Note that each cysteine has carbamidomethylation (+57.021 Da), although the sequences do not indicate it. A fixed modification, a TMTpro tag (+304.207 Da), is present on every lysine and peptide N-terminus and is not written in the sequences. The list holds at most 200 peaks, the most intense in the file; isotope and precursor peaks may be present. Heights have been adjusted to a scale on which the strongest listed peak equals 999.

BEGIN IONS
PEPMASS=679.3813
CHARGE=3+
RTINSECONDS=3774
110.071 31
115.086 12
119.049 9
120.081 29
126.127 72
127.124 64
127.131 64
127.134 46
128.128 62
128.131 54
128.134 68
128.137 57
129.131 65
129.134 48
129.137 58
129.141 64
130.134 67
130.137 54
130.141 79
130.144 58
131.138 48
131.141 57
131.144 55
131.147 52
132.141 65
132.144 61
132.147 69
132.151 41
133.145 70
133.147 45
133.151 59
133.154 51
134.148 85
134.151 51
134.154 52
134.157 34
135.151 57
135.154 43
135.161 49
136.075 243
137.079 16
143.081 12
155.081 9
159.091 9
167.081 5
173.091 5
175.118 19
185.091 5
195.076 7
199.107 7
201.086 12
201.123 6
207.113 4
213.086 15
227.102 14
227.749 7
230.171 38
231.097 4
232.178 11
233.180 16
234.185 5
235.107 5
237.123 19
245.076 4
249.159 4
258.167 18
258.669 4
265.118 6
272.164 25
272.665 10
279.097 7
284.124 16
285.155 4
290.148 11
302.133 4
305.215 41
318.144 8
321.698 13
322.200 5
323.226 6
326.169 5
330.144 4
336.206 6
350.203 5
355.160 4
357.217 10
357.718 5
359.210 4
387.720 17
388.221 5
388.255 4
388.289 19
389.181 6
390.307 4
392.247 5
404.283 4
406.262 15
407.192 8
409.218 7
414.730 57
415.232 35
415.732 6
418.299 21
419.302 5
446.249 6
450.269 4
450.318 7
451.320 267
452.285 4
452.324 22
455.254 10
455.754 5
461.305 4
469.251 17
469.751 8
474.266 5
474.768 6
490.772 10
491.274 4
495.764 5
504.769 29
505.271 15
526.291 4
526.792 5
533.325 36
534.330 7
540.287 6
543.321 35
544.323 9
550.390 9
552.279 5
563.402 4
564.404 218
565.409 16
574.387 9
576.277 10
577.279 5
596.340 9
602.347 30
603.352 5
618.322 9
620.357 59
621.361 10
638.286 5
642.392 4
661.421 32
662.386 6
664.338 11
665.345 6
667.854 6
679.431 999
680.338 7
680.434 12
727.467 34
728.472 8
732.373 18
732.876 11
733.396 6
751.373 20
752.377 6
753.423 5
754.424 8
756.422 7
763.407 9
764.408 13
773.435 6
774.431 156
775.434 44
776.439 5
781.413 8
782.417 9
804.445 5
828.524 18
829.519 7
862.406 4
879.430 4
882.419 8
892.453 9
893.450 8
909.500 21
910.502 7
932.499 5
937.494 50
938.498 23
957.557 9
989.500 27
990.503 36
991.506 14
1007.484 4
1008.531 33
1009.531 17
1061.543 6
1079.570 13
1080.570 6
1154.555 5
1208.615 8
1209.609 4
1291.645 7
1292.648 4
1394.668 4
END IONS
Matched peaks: y1 +K 451.320, y2 +L 564.404, y3 +Y 727.467, y5 +ET 957.557, b1 +L 418.299, b2 +D 533.325, b3 +S 620.357, b5 +PG 774.431, b6 +Y 937.494, b7 +A 1008.531, b8 +A 1079.570, b9 +E 1208.615, b3-H2O 602.347, b5-H2O 756.422, b10-H2O 1291.645, a1 390.307, a6 909.500, AA-CO internal 115.086, AA internal 143.081, PG internal 155.081, SP-H2O internal 167.081, AE-CO internal 173.091, SP internal 185.091, AE internal 201.086, YA-CO internal 207.113, ET-H2O internal 213.086, ET internal 231.097, YA internal 235.107, TY-CO internal 237.123, TY internal 265.118, AET-H2O internal 284.124, AET internal 302.133, PGY internal 318.144, PGYA internal 389.181, Y immonium 136.075, intact tag 305.215, reporter ion 126.127, reporter ion 127.124, reporter ion 127.131, reporter ion 127.134, reporter ion 128.128, reporter ion 128.131, reporter ion 128.134, reporter ion 128.137, reporter ion 129.131, reporter ion 129.134, reporter ion 129.137, reporter ion 129.141, reporter ion 130.134, reporter ion 130.137, reporter ion 130.141, reporter ion 130.144, reporter ion 131.138, reporter ion 131.141, reporter ion 131.144, reporter ion 131.147, reporter ion 132.141, reporter ion 132.144, reporter ion 132.147, reporter ion 132.151, reporter ion 133.145, reporter ion 133.147, reporter ion 133.151, reporter ion 133.154, reporter ion 134.148, reporter ion 134.151, reporter ion 134.154, reporter ion 134.157, reporter ion 135.151, reporter ion 135.154, reporter ion 135.161, Y immonium 13C 137.079, b1 13C 419.302, y1 13C 452.324, b2 13C 534.330, y2 13C 565.409, b3-H2O 13C 603.352, b3 13C 621.361, y3 13C 728.472, b5 13C 775.434, b5 13C2 776.439, a6 13C 910.502, b6 13C 938.498, b7 13C 1009.531, b8 13C 1080.570, b9 13C 1209.609, b10-H2O 13C 1292.648
Proposed sequence: LDSPGYAAETYLK - very strong
Molecular formula: C81[13C]14H148N16[15N]4O28
Precursor error: +4.8 ppm
Backbone bonds with an ion: 11 of 12
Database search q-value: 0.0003
Source protein: Intraflagellar transport protein 122 homolog (IFT122, Q9HBG6)
Position in protein: 818-830
Observed mass: 2035.122 Da
Likely interfering peptide: SCQAMFQQINDSFR, 3+, precursor 679.33. Ions: y1 175.118, y3 409.218, b2 552.279, y5 638.286, b3 680.338, b4 751.373, y7 879.430, b5 882.419, y8 1007.484, y9 1154.555

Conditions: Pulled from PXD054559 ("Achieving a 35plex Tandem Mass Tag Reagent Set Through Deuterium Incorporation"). Taxonomy: Homo sapiens. Experimental condition: material: cells. Proteolytic enzyme: trypsin. The method of fragmentation was HCD.